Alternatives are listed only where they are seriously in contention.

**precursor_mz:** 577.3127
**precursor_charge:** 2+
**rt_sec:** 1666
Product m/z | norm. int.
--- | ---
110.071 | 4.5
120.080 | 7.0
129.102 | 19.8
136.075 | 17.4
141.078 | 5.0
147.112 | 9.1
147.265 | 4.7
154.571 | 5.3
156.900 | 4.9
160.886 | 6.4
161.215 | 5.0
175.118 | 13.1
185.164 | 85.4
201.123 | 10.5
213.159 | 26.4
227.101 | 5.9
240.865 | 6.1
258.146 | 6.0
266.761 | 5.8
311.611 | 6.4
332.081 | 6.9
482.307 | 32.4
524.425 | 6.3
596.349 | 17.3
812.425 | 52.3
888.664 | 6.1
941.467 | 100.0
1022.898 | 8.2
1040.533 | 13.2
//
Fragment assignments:
| m/z | ion |
|---|---|
| 175.12 | y1 |
| 482.31 | y4 |
| 596.35 | y5 |
| 812.43 | y7 |
| 941.47 | y8 |
| 1040.53 | y9 |
| 213.16 | b2 |
| 185.16 | a2 |
Proposed peptide: LVESENPPLR, almost certain
Modified residues: none; Chemical formula: C50H84N14O17; Calculated mass: 1152.6139 Da; Intensity explained: 68%; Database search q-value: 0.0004; Protein match: Short-chain dehydrogenase/reductase SDR (Fjoh_3292, A5FER5); Location: 225-234; Stretches of unproven order: S4-E5, P7-L9

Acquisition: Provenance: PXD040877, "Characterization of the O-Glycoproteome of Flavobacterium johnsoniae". The sample was taken from Flavobacterium johnsoniae UW101. Conditions of this sample: strain: UW101; extract: SDS-PAGE gel bands, trypsin digest. Protease: trypsin. Recorded on Orbitrap Fusion Lumos.